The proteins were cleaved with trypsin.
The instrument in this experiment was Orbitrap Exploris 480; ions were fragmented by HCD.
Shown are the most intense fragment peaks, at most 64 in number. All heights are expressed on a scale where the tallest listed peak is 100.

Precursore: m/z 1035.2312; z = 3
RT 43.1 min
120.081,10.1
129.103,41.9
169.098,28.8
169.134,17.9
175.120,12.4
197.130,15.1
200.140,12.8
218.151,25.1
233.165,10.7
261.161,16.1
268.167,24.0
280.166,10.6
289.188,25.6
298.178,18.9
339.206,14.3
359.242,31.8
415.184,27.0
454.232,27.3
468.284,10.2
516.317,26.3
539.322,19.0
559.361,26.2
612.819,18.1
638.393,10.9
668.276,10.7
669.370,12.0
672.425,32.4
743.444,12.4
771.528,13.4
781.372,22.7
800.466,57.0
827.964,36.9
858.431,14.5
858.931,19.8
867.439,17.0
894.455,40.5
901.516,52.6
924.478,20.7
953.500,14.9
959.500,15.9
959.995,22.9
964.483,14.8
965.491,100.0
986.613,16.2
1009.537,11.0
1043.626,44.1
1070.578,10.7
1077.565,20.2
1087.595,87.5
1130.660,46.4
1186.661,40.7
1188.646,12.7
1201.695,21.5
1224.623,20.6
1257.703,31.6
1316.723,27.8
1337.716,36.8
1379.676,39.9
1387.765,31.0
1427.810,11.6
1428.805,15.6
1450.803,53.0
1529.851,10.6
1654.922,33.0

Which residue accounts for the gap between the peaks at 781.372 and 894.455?
Gap of 113.083 observed, consistent with residue mass 113.084 for leucine or isoleucine (L/I).

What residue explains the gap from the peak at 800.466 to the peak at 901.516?
Measured gap 101.050 versus residue mass 101.048: a match to threonine (T).

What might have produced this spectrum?
GENVMHLLAPSTEPVTGLAVWTGAGVNIAKA (fairly high, 90%)

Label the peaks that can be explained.
int(AP) = 169.098, int(PV-CO) = 169.134, int(PV) = 197.130, y2-H2O = 200.140, y2 = 218.151, int(PVT-H2O) = 280.166, y3 = 289.188, int(PVT) = 298.178, int(PSTE) = 415.184, int(PVTGL) = 468.284, y5 = 516.317, int(PVTGLA) = 539.322, y8 = 743.444, b7 = 781.372, y9 = 800.466, b17-H2O 2+ = 858.431, b17-H2O 2+ M+1 = 858.931, b17 2+ = 867.439, b8 = 894.455, y10 = 901.516, b19 2+ = 959.500, b19 2+ M+1 = 959.995, b9 = 965.491, y11-NH3 = 1070.578, y11 = 1087.595, y12 = 1186.661, y13 = 1257.703, b13 = 1379.676, y15 = 1427.810, y15 M+1 = 1428.805
Looks chimeric with: LFIGTGKYGTDALIPAVADASGSQVITVALR (3+), giving y1 = 175.120, b2 = 261.161, y3 = 359.242, y5 = 559.361, y10 = 1043.626, y11 = 1130.660, y12 = 1201.695, y13 = 1316.723, b13 = 1337.716, y14 = 1387.765, b14 = 1450.803, y17 = 1654.922